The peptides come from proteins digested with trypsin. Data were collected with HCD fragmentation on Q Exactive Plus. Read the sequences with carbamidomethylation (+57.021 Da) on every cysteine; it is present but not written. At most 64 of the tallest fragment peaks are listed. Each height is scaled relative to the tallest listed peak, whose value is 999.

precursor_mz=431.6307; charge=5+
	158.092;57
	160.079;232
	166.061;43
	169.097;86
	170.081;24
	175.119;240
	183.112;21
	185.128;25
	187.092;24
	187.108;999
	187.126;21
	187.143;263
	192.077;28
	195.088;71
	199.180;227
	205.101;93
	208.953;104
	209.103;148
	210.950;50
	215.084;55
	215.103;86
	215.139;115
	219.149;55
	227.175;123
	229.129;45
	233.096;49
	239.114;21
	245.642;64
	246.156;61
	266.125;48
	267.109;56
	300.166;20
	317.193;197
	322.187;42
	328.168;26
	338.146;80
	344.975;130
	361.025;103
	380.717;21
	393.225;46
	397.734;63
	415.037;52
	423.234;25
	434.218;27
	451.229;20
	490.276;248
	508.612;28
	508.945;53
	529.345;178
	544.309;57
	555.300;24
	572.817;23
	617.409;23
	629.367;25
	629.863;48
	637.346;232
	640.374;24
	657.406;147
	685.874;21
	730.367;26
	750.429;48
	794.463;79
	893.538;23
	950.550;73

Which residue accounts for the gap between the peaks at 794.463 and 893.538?
Here the gap is 99.075, a match for valine (V) with its residue mass of 99.068.

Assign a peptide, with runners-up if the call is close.
DVMTLAHELGHGVHQVLAAR
P(correct): 0.99
Other candidates: n/a

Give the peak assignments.
y1-NH3 (158.092); y1 (175.119); internal LA (185.128); a2 (187.108); internal TL-CO (187.143); internal GH (195.088); internal MT-CO (205.101); internal AH (209.103); internal MT-H2O (215.084); b2 (215.103); internal TL (215.139); y2-NH3 (229.129); internal MT (233.096); internal HE-CO (239.114); y2 (246.156); internal HQ (266.125); internal HE (267.109); y3-NH3 (300.166); y3 (317.193); internal LAH (322.187); internal AHE (338.146); y7(2+) (397.734); internal TLAH (423.234); internal LAHE (451.229); y14(3+) (508.612); y5 (529.345); y10(2+) (544.309); y11(2+) (572.817); y12(2+) (629.367); y6-NH3 (640.374); y6 (657.406); y7 (794.463); y8 (893.538); y9 (950.550)